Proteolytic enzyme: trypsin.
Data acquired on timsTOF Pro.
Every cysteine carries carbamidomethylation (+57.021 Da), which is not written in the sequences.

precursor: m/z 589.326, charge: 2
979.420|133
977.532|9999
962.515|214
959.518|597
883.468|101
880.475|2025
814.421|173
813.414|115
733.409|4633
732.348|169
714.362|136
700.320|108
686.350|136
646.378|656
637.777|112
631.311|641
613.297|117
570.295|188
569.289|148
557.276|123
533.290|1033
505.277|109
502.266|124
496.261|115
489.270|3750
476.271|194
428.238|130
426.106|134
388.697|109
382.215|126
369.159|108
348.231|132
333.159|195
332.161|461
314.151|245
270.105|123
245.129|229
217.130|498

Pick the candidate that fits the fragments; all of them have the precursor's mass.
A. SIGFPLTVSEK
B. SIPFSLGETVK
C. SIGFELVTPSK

Candidate B: SIPFSLGETVK. b and y ions that find a matching peak: 3 for A, 7 for B and 2 for C.

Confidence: near certain, 99%
Labelled peaks:
y4: 476.271
y5: 533.290
y6: 646.378
y7: 733.409
y8: 880.475
y9: 977.532
y9^2: 489.270
y9-H2O: 959.518
b8-H2O: 813.414
int(PF): 245.129
int(PFS-H2O): 314.151
int(PFS): 332.161
int(PFSLG): 502.266
int(PFSLGE): 631.311